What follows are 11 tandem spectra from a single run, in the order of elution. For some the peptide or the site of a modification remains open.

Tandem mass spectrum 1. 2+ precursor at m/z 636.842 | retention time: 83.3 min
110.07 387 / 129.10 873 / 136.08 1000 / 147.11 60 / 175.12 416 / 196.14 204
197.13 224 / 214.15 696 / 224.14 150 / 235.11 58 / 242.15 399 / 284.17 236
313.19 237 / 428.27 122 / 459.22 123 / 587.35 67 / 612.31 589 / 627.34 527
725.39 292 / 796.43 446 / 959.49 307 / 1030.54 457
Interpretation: LGAADLAIWDAR with an M+1 precursor
Chance of being right: 0.45
Competing matches: -
Labelled peaks:
a3+: 214.15
parent-H2O++: 627.34
y9+: 1030.54
y1+: 175.12
b3+: 242.15
y8+: 959.49
b4+: 313.19
b3-H2O+: 224.14

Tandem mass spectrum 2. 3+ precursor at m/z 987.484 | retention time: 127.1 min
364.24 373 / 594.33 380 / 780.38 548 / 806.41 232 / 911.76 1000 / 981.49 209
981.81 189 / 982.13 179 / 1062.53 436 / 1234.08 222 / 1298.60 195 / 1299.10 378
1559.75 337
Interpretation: ILHEDLDAFMSKPQSNAGQAPDGYAKR with an M+1 precursor
Chance of being right: 0.60
Competing matches: -
Labelled peaks:
y25+++: 911.76
y15++: 780.38
y10+: 1062.53
y5+: 594.33
y24++ isotope: 1299.10
b3+: 364.24
y15+: 1559.75
y7+: 806.41
y23++: 1234.08
parent-NH3+++: 981.49
y24++: 1298.60

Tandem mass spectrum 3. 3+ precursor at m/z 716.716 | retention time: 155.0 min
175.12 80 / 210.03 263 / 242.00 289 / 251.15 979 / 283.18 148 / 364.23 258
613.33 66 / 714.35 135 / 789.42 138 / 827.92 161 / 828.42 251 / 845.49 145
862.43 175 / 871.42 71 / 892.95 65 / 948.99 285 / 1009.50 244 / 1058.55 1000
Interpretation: LHIEWAGPGKPVMMTGPAVR with an M+1 precursor
Chance of being right: 0.90
Competing matches: -
Explained intensity: 64%
Labelled peaks:
y10+: 1058.55
b2+: 251.15
y18++: 948.99
b3+: 364.23
y8+: 862.43
int. PGK: 283.18
y1+: 175.12
y12-H2O++: 613.33
b17-H2O++: 892.95

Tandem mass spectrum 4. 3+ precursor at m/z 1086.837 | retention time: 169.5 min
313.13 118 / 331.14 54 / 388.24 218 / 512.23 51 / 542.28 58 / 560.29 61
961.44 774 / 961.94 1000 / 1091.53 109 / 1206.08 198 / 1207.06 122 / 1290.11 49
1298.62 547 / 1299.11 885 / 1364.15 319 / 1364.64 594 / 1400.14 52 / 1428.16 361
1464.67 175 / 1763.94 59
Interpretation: GSWAGAMGQTQFIPTTYNTHAVDFDGDGRR with an M+2 precursor
Chance of being right: 0.90
Competing matches: -
Explained intensity: 78%
Labelled peaks:
y17++ isotope: 961.94
y17++: 961.44
y24++ isotope: 1364.64
y23++: 1298.62
y26++: 1428.16
y24++: 1364.15
y3+: 388.24
y21++: 1206.08
b3-H2O+: 313.13
y19++: 1091.53
y5+: 560.29
y5-H2O+: 542.28
b3+: 331.14
b6-H2O+: 512.23
y23-NH3++: 1290.11

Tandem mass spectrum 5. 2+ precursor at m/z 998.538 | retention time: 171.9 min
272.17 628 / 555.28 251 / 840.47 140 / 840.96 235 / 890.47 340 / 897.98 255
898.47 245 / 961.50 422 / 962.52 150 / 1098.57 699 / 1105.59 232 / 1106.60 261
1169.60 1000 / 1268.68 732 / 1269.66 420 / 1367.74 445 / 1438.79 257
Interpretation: LSN[Deamidated]GALAVVAHAGGYEVIPR with an M+1 precursor
Chance of being right: 0.90
Competing matches: -
Explained intensity: 81%
Labelled peaks:
y11+: 1169.60
y12+: 1268.68
y10+: 1098.57
y2+: 272.17
y13+: 1367.74
y9+: 961.50
y8+: 890.47
b12+ isotope: 1106.60
y14+: 1438.79
y18++: 897.98
b12+: 1105.59
y17++: 840.47

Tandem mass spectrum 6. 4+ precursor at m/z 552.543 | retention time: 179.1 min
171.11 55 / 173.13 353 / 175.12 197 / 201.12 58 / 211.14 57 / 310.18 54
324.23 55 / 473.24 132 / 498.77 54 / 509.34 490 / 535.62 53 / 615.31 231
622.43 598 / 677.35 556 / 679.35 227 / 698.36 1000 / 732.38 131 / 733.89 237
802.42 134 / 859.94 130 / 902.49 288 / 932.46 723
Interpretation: LGGFLDHIVEEGFVRPQHR with an M+1 precursor
Chance of being right: 0.90
Competing matches: -
Explained intensity: 45%
Labelled peaks:
y18+++: 698.36
y11++: 677.35
y12++: 733.89
y17+++: 679.35
y1+: 175.12
y13++: 802.42
y14++: 859.94
b2+: 171.11
y8++: 498.77

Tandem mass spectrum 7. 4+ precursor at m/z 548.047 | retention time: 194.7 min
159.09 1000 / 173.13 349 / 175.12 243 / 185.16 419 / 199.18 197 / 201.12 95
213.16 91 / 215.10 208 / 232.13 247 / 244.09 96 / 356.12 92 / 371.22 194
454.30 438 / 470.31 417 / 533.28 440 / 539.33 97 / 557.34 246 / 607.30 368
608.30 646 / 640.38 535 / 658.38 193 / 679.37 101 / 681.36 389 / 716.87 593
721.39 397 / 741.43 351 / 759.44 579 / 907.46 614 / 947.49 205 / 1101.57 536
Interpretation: RVTLSTTMGPGLVIDQSSLNV with an M+1 precursor
Chance of being right: 0.90
Competing matches: -
Explained intensity: 37%
Labelled peaks:
b7+: 759.44
b11+: 1101.57
b6-H2O+: 640.38
b4+: 470.31
b7-H2O+: 741.43
y2+: 232.13
b5+: 557.34
y2-NH3+: 215.10
b9+: 947.49
b7-H2O++: 371.22
b6+: 658.38
b5-H2O+: 539.33

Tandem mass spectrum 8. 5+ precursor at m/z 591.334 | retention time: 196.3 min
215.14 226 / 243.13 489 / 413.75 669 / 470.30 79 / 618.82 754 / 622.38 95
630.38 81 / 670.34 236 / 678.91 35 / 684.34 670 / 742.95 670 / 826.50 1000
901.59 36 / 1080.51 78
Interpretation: RGGDLGEIRPGQMVGAIDQVIFKKPLR with an M+2 precursor
Chance of being right: 0.60
Competing matches: -
Labelled peaks:
b12++: 618.82
b13++: 684.34
y13++: 742.95
int. EI: 243.13
int. EI-CO: 215.14
y10++: 622.38
y7+: 901.59

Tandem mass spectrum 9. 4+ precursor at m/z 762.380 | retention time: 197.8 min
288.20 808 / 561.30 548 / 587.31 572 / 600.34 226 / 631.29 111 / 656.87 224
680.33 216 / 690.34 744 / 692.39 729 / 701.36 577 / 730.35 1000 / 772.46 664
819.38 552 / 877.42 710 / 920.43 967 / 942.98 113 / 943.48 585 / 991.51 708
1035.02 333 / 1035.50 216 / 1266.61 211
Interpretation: HTSFSAVFVSPEIDDKVEIEINPSDLR with an M+2 precursor
Chance of being right: 0.90
Competing matches: -
Explained intensity: 58%
Labelled peaks:
b7+: 730.35
y2+: 288.20
y18+++: 690.34
b8+: 877.42
y17++: 991.51
y8+: 943.48
y6+: 701.36
y5+: 587.31
y18++: 1035.02
y16++: 942.98
b6+: 631.29

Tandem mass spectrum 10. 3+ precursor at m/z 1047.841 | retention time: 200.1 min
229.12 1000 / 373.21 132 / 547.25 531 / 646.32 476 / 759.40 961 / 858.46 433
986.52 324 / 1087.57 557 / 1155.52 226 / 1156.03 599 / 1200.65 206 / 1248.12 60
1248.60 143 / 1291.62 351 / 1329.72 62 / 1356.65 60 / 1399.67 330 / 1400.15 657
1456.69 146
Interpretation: VEISESGDSSFIKGDQMELTQVLVENER with an M+2 precursor
Chance of being right: 0.70
Competing matches: VEISESGDSSFIKGDQ[Deamidated]MELTQVLVENER with an M+1 precursor - 0.15
Labelled peaks (best match):
b2+: 229.12
y6+: 759.40
y9+: 1087.57
y4+: 547.25
y5+: 646.32
y7+: 858.46
y23++: 1291.62
y25++: 1399.67
y8+: 986.52
y10+: 1200.65
y11+: 1329.72
y22++: 1248.12

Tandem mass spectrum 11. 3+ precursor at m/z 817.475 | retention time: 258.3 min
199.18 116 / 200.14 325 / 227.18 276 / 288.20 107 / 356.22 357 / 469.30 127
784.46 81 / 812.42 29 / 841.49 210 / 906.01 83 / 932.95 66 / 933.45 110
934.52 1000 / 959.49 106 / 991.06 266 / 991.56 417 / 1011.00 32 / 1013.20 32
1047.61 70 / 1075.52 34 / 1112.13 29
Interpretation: LLELLGENGSGIAPALSLLIGSRR with an M+1 precursor
Chance of being right: 0.90
Competing matches: -
Explained intensity: 78%
Labelled peaks:
y19++: 934.52
y20++ isotope: 991.56
b3+: 356.22
b2+: 227.18
y20++: 991.06
y17++: 841.49
b4+: 469.30
a2+: 199.18
y18++: 906.01
y16++: 784.46
y21++: 1047.61
y22++: 1112.13

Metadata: Taxon: Pseudomonas putida KT2440. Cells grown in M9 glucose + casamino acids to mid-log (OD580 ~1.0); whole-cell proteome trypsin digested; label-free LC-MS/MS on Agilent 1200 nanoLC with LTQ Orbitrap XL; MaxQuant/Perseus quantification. The peptides result from digestion with trypsin. For these measurements the instrument was LTQ Orbitrap XL.